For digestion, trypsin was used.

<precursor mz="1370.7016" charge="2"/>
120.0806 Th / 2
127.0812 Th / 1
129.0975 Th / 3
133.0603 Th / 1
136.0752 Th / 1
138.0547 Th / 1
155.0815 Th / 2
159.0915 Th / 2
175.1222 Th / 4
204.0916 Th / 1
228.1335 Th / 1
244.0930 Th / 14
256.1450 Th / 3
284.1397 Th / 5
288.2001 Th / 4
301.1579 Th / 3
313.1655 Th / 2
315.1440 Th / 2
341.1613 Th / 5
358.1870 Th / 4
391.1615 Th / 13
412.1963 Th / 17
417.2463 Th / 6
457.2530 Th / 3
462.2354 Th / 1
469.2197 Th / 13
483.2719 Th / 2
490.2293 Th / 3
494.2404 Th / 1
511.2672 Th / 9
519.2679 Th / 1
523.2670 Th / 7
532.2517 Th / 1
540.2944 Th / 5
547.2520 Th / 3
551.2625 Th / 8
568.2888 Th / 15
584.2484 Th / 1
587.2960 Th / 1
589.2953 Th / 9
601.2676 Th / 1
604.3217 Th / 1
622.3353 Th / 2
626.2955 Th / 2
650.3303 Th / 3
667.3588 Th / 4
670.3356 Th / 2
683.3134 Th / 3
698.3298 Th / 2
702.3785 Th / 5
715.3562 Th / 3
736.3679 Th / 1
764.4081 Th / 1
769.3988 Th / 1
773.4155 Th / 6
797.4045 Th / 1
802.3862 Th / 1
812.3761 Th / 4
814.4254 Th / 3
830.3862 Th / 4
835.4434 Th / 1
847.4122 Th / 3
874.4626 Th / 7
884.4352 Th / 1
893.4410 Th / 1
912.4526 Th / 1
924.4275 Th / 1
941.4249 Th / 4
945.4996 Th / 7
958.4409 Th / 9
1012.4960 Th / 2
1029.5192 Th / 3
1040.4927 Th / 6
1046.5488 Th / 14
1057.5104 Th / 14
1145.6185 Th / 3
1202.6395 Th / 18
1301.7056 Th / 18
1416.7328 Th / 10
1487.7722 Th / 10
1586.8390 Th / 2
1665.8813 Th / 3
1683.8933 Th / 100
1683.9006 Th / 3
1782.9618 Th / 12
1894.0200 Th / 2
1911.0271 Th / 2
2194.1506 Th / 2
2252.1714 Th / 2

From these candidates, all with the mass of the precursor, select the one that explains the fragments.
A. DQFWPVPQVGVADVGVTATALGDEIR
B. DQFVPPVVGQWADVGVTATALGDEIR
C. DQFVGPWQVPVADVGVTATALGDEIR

(C)
How many b and y ions match? 17 for A, 17 for B and 25 for C.

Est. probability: 99%
Assigned peaks: immonium F at 120.08, internal GP at 155.08, immonium W at 159.09, internal QV at 228.13, b2 at 244.09, internal PW-CO at 256.15, internal PW at 284.14, y2 at 288.20, internal WQ at 315.14, internal GPW at 341.16, b3 at 391.16, internal PWQ at 412.20, y3 at 417.25, a4 at 462.24, internal GPWQ at 469.22, b4 at 490.23, internal PWQV at 511.27, b5 at 547.25, y5 at 589.30, b6-H2O at 626.30, y6 at 702.38, y7 at 773.42, a7 at 802.39, b7-H2O at 812.38, b7 at 830.39, y8 at 874.46, b8-NH3 at 941.42, y9 at 945.50, b8 at 958.44, y10-NH3 at 1029.52, b9-NH3 at 1040.49, y10 at 1046.55, b9 at 1057.51, y11 at 1145.62, y12 at 1202.64, y13 at 1301.71, y14 at 1416.73, y15 at 1487.77, y16 at 1586.84, y17-H2O at 1665.88, y17 at 1683.89, y18 at 1782.96, y19 at 1911.03, y21 at 2194.15